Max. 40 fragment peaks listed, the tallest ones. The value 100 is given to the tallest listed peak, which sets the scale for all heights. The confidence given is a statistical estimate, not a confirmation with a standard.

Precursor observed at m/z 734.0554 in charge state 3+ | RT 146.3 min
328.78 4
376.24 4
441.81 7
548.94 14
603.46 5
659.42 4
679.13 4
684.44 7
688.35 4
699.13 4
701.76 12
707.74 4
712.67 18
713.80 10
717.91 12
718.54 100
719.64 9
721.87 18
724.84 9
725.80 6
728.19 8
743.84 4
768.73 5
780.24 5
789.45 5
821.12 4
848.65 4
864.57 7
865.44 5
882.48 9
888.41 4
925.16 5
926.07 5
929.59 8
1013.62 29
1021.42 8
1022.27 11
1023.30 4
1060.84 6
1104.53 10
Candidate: (+229.16)-IC(+57.02)TANVTDTIPEPLRDR
Assignment confidence: good
Molecular formula: C90[13C]4H159N26[15N]O31S | Precursor error: -3.5 ppm | Cleavages seen: 8 of 16 | Protein: Lon protease homolog, mitochondrial (Lonp1, Q924S5) | Position in protein: 626-642 | Measured neutral mass: 2199.144 Da | Termini: one end was not made by the enzyme
Fragment annotation: y5^2 at 328.78; y7^2 at 441.81; y9^2 at 548.94; b9^2 at 603.46; precursor-18^3 at 728.19; b5 at 789.45; y7-18 at 864.57; y7 at 882.48; b6 at 888.41; y16^2 at 929.59; b16^2 at 1013.62; b8 at 1104.53

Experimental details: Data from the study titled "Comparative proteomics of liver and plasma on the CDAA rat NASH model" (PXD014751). Source species: Rattus norvegicus. Sample details: strain: Han Wistar (RjHan:WI); time: 12 weeks on diet; diet: CDAA and CSAA animals mixed in one TMT plex. Proteolytic enzyme: trypsin. The fragmentation method was CID, and the measurements were made on Orbitrap Fusion Lumos. Fragment masses are of low resolution, good to about 0.5 m/z.